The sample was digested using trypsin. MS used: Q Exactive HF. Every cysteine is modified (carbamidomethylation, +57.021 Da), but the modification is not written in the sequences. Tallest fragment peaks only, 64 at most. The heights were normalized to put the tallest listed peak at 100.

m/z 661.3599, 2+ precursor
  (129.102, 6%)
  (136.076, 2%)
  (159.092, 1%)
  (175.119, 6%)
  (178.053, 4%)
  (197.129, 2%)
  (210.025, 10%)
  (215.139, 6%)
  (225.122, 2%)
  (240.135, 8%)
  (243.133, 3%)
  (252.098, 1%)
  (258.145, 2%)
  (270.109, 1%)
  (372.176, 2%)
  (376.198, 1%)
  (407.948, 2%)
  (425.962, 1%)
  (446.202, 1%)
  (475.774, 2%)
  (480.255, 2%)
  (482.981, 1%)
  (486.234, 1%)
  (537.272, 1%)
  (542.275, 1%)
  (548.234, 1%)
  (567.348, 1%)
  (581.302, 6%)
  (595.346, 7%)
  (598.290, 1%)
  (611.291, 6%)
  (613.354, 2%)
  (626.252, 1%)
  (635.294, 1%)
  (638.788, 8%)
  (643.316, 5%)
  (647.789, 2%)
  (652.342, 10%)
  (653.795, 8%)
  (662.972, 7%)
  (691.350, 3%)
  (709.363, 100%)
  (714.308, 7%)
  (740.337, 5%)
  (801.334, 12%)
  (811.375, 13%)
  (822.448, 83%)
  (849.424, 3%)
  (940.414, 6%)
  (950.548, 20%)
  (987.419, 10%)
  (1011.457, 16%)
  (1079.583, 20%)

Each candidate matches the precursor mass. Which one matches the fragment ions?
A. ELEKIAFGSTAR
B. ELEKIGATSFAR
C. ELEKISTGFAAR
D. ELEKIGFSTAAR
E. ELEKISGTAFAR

B fits best. The b and y ion matches total 9 for A, 12 for B, 9 for C, 10 for D and 9 for E.

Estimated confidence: firm, 99%
Marked peaks: 175.119: y1; 215.139: a2; 225.122: b2-H2O; 240.135: internal-EK-H2O; 243.133: b2; 258.145: internal-EK; 372.176: b3; 376.198: y3-NH3; 475.774: y9 2+; 480.255: y4; 581.302: y5; 595.346: b5-H2O; 613.354: b5; 652.342: y6; 691.350: y7-H2O; 709.363: y7; 822.448: y8; 950.548: y9; 1079.583: y10